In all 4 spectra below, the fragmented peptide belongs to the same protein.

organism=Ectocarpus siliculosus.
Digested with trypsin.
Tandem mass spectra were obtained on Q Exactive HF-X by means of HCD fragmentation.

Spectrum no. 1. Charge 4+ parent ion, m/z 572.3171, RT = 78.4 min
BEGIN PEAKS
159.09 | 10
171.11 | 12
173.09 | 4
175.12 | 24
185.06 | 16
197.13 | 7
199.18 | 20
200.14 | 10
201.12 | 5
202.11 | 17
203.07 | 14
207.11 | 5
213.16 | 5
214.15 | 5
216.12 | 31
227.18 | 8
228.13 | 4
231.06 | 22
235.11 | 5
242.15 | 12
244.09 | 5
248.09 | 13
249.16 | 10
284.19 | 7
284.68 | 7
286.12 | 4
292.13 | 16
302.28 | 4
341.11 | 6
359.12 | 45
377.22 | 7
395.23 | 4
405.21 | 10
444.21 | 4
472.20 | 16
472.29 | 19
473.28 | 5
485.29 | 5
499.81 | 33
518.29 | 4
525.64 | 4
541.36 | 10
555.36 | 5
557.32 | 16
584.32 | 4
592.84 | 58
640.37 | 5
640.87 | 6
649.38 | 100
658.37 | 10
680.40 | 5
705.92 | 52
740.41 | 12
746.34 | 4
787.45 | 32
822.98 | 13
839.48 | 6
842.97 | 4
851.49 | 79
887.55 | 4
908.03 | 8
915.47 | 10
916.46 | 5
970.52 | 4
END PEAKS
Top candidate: DDQLIGAYILADSIKEPLRR [99%]
Peak annotations:
171.11: internal IG
175.12: y1+
199.18: internal LI-CO
201.12: internal SI
203.07: a2+
207.11: internal AY-CO
214.15: internal QL-CO
227.18: internal LI
231.06: b2+
235.11: internal AY
242.15: internal QL
244.09: internal DQ
292.13: internal GAY
341.11: b3-H2O+
359.12: b3+
405.21: internal IGAY
444.21: a4+
472.20: b4+
499.81: y8++
541.36: y4+
557.32: y9++
584.32: y10-NH3++
592.84: y10++
640.87: y11-NH3++
649.38: y11++
705.92: y12++
787.45: y13++
822.98: y14++
842.97: y15-NH3++
851.49: y15++
908.03: y16++

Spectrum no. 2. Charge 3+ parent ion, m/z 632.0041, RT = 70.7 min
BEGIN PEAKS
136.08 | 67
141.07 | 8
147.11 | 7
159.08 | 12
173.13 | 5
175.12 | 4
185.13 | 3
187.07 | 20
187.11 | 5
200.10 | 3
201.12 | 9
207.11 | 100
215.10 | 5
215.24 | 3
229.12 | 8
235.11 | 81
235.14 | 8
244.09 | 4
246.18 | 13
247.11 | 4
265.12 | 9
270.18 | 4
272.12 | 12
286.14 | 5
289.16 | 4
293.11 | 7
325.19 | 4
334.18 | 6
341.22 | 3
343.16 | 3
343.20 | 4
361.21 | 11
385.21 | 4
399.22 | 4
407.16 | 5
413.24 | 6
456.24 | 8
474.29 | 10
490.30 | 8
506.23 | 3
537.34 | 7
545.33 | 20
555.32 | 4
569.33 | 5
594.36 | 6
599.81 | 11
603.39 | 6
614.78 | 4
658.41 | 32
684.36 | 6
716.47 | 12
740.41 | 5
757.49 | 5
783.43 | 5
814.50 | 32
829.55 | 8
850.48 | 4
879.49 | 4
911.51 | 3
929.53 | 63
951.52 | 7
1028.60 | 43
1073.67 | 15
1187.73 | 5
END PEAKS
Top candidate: GEVEYENPFILITNKK [99%]
Peak annotations:
136.08: Imm-Y
147.11: y1+
159.08: a2+
187.07: b2+
286.14: b3+
407.16: internal YEN
490.30: y4+
537.34: y9++
594.36: y10++
603.39: y5+
716.47: y6+
740.41: y12++
829.55: y7+
1073.67: y9+
1187.73: y10+
Probably mixed in: AYVDGVLALDVK (2+), giving b2+ 235.11, y2+ 246.18, b3+ 334.18, y3+ 361.21, y4+ 474.29, b5+ 506.23, y5+ 545.33, y6+ 658.41, y8+ 814.50, y9+ 929.53, y10+ 1028.60

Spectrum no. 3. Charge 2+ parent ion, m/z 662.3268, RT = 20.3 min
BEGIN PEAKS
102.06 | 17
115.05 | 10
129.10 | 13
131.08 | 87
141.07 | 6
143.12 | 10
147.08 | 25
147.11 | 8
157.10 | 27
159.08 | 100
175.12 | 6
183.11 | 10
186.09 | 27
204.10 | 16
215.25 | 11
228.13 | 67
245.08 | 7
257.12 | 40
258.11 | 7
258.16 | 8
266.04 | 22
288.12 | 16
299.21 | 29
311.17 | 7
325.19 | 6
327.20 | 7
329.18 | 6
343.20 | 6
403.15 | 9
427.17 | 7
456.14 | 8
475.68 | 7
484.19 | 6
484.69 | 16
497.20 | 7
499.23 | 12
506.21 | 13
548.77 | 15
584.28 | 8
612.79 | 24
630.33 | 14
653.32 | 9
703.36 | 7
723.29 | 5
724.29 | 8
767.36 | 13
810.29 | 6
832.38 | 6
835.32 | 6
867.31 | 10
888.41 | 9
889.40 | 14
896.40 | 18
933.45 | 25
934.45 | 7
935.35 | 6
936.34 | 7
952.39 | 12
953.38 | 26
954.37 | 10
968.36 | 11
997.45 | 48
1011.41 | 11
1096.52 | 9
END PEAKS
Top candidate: VGAVTETEM(ox)KDK [99%]
Peak annotations:
102.06: Imm-E
129.10: a2+
147.11: y1+
157.10: b2+
228.13: b3+
299.21: a4+
327.20: b4+
329.18: internal GAVT
499.23: y8++
548.77: y9++
584.28: y10++
612.79: y11++
630.33: p-CH4SO++
653.32: p-H2O++
767.36: y6+
896.40: y7+
933.45: y8-CH4SO+
997.45: y8+
1096.52: y9+

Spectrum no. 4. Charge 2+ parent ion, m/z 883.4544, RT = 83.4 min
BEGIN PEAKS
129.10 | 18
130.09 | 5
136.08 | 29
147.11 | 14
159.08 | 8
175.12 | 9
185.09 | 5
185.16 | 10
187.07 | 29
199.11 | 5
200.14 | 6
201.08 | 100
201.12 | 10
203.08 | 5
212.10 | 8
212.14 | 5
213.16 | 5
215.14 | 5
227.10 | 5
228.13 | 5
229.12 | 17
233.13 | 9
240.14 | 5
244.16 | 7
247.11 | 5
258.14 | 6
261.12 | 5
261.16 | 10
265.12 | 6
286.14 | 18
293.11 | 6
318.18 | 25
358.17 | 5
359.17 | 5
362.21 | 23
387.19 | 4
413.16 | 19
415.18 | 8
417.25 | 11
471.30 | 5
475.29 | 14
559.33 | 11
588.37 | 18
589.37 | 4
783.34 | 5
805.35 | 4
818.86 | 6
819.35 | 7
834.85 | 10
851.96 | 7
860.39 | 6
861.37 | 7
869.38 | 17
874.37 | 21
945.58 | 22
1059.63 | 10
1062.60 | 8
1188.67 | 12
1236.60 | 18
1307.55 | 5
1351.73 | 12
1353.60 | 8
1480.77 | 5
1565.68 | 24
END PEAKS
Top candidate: GEVEYENPFILITNK [99%]
Peak annotations:
129.10: y1-H2O+
130.09: y1-NH3+
136.08: Imm-Y
147.11: y1+
159.08: a2+
187.07: b2+
258.14: a3+
261.16: y2+
286.14: b3+
359.17: internal NPF
362.21: y3+
387.19: a4+
415.18: b4+
471.30: internal PFIL
475.29: y4+
588.37: y5+
945.58: y8+
1059.63: y9+
1188.67: y10+
1351.73: y11+
1480.77: y12+

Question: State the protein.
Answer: Chaperonin GroEL, chloroplastic (groEL, D1J773).

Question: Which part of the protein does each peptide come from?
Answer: GEVEYENPFILITNK (210-224), GEVEYENPFILITNKK (210-225), VGAVTETEMKDK (380-391), DDQLIGAYILADSIKEPLRR (435-454).

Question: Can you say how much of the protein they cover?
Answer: 9% of the sequence (48 out of 528 residues).